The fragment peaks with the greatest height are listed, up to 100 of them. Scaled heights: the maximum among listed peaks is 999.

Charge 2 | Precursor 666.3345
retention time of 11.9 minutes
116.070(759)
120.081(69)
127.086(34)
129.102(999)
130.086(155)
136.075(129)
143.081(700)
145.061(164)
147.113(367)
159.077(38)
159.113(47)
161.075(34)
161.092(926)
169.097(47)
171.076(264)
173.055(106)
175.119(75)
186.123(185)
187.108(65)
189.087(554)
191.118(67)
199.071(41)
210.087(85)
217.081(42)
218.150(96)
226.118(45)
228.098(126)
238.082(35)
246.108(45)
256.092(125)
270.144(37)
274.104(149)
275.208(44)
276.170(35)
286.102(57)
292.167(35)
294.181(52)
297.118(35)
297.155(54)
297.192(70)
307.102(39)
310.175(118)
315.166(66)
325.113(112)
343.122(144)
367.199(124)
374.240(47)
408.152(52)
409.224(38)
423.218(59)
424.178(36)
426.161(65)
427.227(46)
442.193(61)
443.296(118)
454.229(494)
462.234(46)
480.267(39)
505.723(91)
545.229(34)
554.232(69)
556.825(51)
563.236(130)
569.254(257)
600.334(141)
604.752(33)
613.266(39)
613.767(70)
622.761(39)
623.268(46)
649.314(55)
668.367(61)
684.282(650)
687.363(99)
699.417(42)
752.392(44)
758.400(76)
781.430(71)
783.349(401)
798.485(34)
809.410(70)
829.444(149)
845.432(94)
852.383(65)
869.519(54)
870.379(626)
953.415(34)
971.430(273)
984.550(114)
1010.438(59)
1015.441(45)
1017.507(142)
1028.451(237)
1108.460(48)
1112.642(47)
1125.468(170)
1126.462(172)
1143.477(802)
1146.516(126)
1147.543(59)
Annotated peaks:
* 147.113 = y(1) +K
* 218.150 = y(2) +A
* 374.240 = y(4) +GV
* 600.334 = y(6) +PE
* 687.363 = y(7) +S
* 758.400 = y(8) +A
* 829.444 = y(9) +A
* 1017.507 = y(11) +GM
* 186.123 = b(2) +GK
* 315.166 = b(3) +E
* 1015.441 = b(11)
* 129.102 = y(1)-H2O
* 130.086 = y(1)-NH3
* 169.097 = b(2)-NH3
* 297.155 = b(3)-H2O
Match: GKEGMAASPEGVAK, probable, 90%
Modified residues: none
Elemental formula: C55H94N16O20S
Precursor error: -0.5 ppm
Intensity explained: 18%
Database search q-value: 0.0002

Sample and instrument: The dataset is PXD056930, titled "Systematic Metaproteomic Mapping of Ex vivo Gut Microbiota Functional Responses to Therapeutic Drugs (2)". Sample details: organism: human gut metagenome; material: feces (ex vivo cultured gut microbiota). The digesting enzyme was trypsin. Acquisition details: instrument Orbitrap Exploris 480, fragmentation HCD.